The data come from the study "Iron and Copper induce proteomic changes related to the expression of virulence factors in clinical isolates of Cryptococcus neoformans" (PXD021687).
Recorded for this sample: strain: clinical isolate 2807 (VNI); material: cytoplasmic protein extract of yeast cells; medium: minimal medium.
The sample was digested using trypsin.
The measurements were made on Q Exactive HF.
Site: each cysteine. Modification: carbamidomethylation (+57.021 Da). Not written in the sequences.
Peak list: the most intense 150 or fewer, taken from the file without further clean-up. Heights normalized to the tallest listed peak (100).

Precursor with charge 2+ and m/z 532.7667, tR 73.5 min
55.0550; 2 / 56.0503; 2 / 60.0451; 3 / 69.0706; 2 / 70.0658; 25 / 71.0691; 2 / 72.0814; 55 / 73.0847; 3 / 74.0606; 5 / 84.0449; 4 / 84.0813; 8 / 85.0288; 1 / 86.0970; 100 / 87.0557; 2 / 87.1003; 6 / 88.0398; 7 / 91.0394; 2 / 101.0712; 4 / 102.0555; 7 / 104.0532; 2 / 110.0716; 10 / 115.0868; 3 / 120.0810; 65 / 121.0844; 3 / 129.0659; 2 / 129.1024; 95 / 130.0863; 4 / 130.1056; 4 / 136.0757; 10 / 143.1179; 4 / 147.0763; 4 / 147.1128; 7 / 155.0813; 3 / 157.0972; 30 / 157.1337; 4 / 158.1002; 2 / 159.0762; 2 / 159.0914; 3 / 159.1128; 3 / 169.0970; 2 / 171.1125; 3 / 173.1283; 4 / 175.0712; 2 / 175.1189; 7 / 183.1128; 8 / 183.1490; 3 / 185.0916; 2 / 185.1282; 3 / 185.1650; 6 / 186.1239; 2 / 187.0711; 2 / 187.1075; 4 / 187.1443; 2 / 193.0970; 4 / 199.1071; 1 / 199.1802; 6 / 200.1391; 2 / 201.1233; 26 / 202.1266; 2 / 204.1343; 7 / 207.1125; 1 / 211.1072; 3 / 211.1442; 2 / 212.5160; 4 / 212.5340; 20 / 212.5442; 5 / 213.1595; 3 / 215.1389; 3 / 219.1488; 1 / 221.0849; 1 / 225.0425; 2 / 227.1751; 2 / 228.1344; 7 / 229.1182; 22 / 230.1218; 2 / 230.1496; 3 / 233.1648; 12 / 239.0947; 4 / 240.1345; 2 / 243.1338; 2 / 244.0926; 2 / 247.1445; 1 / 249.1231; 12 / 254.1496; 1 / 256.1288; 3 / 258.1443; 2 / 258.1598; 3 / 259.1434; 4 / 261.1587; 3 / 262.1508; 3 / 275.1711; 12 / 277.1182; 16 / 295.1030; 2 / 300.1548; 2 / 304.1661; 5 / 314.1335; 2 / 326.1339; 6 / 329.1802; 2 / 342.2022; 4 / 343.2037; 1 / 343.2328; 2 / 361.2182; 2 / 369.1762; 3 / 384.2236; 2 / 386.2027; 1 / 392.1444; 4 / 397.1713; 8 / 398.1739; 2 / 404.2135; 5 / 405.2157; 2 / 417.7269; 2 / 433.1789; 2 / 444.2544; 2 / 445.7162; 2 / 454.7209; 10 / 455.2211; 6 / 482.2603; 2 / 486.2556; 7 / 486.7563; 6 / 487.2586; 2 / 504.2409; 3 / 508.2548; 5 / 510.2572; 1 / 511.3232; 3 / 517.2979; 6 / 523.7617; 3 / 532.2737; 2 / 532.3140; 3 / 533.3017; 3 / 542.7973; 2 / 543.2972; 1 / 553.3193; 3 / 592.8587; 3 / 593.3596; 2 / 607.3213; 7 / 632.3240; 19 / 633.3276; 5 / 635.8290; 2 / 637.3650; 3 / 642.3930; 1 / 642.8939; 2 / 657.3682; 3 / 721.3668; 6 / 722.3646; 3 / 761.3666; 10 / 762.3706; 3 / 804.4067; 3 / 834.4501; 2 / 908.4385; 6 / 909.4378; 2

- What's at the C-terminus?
  It is lysine (K).

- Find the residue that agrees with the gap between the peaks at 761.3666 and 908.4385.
  The gap equals 147.0719 and corresponds to phenylalanine (F), which has a residue mass of 147.0684.

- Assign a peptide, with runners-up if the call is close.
    GVFEDLEAGK 99%

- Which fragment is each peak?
  - immonium V, 72.0814
- immonium V M+1, 73.0847
- immonium E-H2O, 84.0449
- immonium K-NH3, 84.0813
- immonium L/I, 86.0970
- immonium L/I M+1, 87.1003
- immonium D, 88.0398
- int AG-CO, 101.0712
- immonium E, 102.0555
- immonium F, 120.0810
- immonium F M+1, 121.0844
- int AG, 129.0659
- a2+, 129.1024
- y1-NH3+, 130.0863
- a2+ M+1, 130.1056
- y1+, 147.1128
- b2+, 157.0972
- b2+ M+1, 158.1002
- y2-H2O+, 186.1239
- y2-NH3+, 187.1075
- int DL-CO, 201.1233
- int DL-CO M+1, 202.1266
- y2+, 204.1343
- int LE-CO, 215.1389
- int VF-CO, 219.1488
- int DL, 229.1182
- int DL M+1, 230.1218
- int LE, 243.1338
- int VF, 247.1445
- int FE-CO, 249.1231
- y3-NH3+, 258.1443
- y3+, 275.1711
- int FE, 277.1182
- b3+, 304.1661
- y4-H2O+, 386.2027
- int FED, 392.1444
- y4+, 404.2135
- y4+ M+1, 405.2157
- y8-H2O++, 445.7162
- y8++, 454.7209
- y8++ M+1, 455.2211
- y5+, 517.2979
- p-H2O++, 523.7617
- y6+, 632.3240
- y6+ M+1, 633.3276
- y7+, 761.3666
- y7+ M+1, 762.3706
- y8+, 908.4385
- y8+ M+1, 909.4378